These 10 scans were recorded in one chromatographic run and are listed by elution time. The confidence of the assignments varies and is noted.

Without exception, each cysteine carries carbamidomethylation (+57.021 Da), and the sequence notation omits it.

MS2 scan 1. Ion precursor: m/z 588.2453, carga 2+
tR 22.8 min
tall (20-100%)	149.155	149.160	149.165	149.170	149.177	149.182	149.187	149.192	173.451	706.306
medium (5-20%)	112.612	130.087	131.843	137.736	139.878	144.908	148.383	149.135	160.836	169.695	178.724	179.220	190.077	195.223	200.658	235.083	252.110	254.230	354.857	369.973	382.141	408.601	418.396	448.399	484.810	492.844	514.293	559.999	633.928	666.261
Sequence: NHM[Oxidation]APGEM[Oxidation]EK, probability 60%; or another sequence or form, probability 40%
Peak labels:
ion	m/z
y1-NH3	130.087
b2-NH3	235.083
b2	252.110
y6	706.306

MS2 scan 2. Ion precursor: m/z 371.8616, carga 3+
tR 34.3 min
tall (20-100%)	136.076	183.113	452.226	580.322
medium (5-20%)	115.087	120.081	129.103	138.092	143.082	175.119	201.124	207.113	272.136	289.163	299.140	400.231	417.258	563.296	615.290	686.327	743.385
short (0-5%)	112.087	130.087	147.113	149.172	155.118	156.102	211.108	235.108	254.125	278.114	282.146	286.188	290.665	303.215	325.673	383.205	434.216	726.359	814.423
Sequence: EVAAYYNRK, probability 99%
Modified residues: none
Mass error: +1.4 ppm
Stretches of unproven order: E1-A3
Peak labels:
ion	m/z
Imm-R-NH3	112.087
internal AA-CO	115.087
y1-H2O	129.103
y1-NH3	130.087
Imm-Y	136.076
internal AA	143.082
y1	147.113
a2	201.124
internal AY-CO	207.113
b2-H2O	211.108
internal AY	235.108
internal YN	278.114
b3-H2O	282.146
y2-NH3	286.188
y4++	290.665
y2	303.215
y3-NH3	400.231
y3	417.258
internal YNR	434.216
y4-NH3	563.296
y4	580.322
y5-NH3	726.359
y5	743.385
y6	814.423

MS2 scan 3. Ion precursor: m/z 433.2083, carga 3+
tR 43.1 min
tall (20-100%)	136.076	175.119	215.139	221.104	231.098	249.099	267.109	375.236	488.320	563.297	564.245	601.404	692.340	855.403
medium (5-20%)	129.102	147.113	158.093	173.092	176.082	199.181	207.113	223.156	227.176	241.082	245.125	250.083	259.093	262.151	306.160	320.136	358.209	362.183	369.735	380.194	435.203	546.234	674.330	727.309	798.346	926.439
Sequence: KIEEAYEEMR, probability 90%
Modified residues: none
Mass error: +0.8 ppm
Stretches of unproven order: K1-E4
Peak labels:
ion	m/z
Imm-Y	136.076
y1-NH3	158.093
y1	175.119
y2	306.160
y3	435.203
y4-H2O	546.234
y4	564.245
y5	727.309
y6	798.346

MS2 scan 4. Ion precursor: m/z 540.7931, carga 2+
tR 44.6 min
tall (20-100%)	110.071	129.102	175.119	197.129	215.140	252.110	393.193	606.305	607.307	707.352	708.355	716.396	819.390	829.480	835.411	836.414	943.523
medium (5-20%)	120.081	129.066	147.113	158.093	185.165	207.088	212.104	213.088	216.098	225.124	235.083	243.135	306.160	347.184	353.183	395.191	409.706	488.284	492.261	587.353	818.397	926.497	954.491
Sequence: HNIEVVVDR, probability 99%
Modified residues: none
Mass error: -0.7 ppm
Stretches of unproven order: V6-D8
Peak labels:
ion	m/z
Imm-H	110.071
y1-NH3	158.093
y1	175.119
b2-NH3	235.083
b2	252.110
b3-H2O	347.184
y4	488.284
y5	587.353
y6	716.396
y7	829.480
y8-NH3	926.497
y8	943.523

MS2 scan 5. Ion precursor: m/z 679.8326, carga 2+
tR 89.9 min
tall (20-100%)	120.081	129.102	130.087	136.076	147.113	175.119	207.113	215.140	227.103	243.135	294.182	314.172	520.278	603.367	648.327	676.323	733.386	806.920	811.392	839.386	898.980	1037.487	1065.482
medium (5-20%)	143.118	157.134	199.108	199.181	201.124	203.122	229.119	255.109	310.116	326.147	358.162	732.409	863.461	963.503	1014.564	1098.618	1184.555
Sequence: DRAWFYPEFK, probability 90%
Modified residues: none
Mass error: +3.8 ppm
Stretches of unproven order: D1-F5, P7-E8
Peak labels:
ion	m/z
Imm-F	120.081
y1-H2O	129.102
y1-NH3	130.087
Imm-Y	136.076
y1	147.113
internal PE-CO	199.108
internal PE	227.103
b2-NH3	255.109
y2	294.182
b3-NH3	326.147
y4	520.278
a5	648.327
b5	676.323
a6	811.392
b6	839.386
a8	1037.487
b8	1065.482

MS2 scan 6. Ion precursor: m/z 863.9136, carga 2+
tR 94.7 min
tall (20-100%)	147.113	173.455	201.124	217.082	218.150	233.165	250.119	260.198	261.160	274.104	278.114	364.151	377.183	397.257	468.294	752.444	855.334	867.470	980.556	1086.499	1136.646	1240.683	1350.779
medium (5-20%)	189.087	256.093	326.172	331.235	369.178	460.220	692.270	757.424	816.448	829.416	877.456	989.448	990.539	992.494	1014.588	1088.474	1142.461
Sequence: KYGADYNFEMTFLK, probability 60%; or SEFLQECGMVDVIAK with an M+1 precursor, probability 20%; or another sequence or form, probability 20%
Peak labels under the best match:
ion	m/z
y1	147.113
y2	260.198
b9	1088.474
Probable second peptide in the scan: NYVTLGVIDNGIAHIK [z=2] - b2 278.114, b3 377.183, y3 397.257, y4 468.294, y7 752.444, y8 867.470, y9 980.556, y11 1136.646, y13 1350.779

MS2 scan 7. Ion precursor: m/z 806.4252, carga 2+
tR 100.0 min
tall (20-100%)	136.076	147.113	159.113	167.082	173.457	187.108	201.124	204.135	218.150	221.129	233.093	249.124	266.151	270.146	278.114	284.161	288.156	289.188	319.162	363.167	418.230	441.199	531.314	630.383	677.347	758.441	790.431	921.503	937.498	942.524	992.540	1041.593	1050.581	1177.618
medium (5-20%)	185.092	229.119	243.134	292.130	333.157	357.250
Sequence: SVTFGQAYQVLEAAK, probability 99%
Modified residues: none
Mass error: +3.4 ppm
Stretches of unproven order: S1-V2, G5-Q6
Peak labels:
ion	m/z
Imm-Y	136.076
y1	147.113
a2	159.113
b2	187.108
y2-NH3	201.124
y2	218.150
internal TF-CO	221.129
internal LE	243.134
internal TF	249.124
b3-H2O	270.146
b3	288.156
y3	289.188
internal YQ	292.130
internal FGQ	333.157
internal QAY	363.167
y4	418.230
y5	531.314
y6	630.383
y7	758.441
y8	921.503
y9	992.540
y11	1177.618

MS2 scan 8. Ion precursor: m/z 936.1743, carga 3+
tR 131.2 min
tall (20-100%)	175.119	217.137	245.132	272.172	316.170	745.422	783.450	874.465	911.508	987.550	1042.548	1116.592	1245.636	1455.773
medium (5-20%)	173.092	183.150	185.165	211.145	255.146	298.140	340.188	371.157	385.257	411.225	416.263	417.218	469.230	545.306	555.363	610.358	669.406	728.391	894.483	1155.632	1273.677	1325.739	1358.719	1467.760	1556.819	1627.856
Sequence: GNMQQSIKPEALALGLLMQNNGLIPR, probability 90%
Modified residues: none
Mass error: +0.6 ppm
Stretches of unproven order: G1-L14, G15-L16, G22-L23
Peak labels:
ion	m/z
y1	175.119
y2-NH3	255.146
y2	272.172
internal PEA	298.140
y3	385.257
internal PEAL	411.225
y5	555.363
y6	669.406
y7	783.450
y8-NH3	894.483
y8	911.508
y9	1042.548
y10	1155.632
y12	1325.739
Probable second peptide in the scan: MLATPLEEIESLEQLR [z=2] - b2 245.132, b3 316.170, y3 416.263, b4 417.218, y4 545.306, y6 745.422, y7 874.465, y8 987.550, y9 1116.592, y10 1245.636, y11 1358.719, y12 1455.773, y13 1556.819, y14 1627.856

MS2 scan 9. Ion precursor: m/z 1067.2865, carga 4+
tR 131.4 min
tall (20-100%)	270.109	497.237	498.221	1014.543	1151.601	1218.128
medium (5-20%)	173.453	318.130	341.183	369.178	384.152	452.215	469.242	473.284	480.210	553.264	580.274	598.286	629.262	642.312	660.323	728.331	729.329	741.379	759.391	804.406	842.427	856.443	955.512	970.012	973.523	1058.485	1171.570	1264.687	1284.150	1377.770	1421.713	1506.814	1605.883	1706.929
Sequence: TTDITGAVTLPDGVEMVMPGDNITMTVELIHPIAMEQGLR, probability 90%
Modified residues: none
Mass error: +1.8 ppm
Stretches of unproven order: T1-D3, I4-A7, T9-L10, P11-M18, P19-I23, T24-M25, P32-I33, A34-E36, Q37-R40
Peak labels:
ion	m/z
internal PDG	270.109
b3	318.130
internal PDGV	369.178
internal PGDN	384.152
y4	473.284
internal PGDNI	497.237
internal PDGVE	498.221
internal PGDNIT	598.286
internal PDGVEM	629.262
b7-H2O	642.312
b7	660.323
b8-H2O	741.379
b8	759.391
y7	804.406
b9-H2O	842.427
b10-H2O	955.512
y17++	970.012
b10	973.523
y9	1014.543
y10	1151.601
y22++	1218.128
y11	1264.687
y12	1377.770
y13	1506.814
y14	1605.883
y15	1706.929

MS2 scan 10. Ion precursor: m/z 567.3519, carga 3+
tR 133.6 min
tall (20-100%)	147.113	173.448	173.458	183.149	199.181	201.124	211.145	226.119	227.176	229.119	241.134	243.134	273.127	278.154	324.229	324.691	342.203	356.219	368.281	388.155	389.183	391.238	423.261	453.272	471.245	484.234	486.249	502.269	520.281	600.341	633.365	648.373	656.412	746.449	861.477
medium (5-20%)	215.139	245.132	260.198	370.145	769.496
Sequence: LLPLLEFLIPQYIK, probability 90%
Modified residues: none
Mass error: +0.9 ppm
Stretches of unproven order: L4-I9, P10-Q11
Peak labels:
ion	m/z
y1	147.113
a2	199.181
b2	227.176
y2	260.198
b3	324.229
y5++	324.691
y3	423.261
y5	648.373

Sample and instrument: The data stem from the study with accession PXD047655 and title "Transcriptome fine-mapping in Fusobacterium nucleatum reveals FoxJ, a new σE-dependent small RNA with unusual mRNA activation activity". Taxonomy: Fusobacterium nucleatum subsp. nucleatum ATCC 23726. The study maps transcript 5' and 3' ends in Fusobacterium nucleatum and characterises FoxJ, a sigma E-dependent small RNA. Proteomics compared cells overexpressing FoxJ from a plasmid with empty-plasmid controls, by analysis of an excised SDS gel band and by label-free total proteome analysis. Cleavage enzyme: trypsin. Note that the data were acquired on Orbitrap Fusion with HCD fragmentation.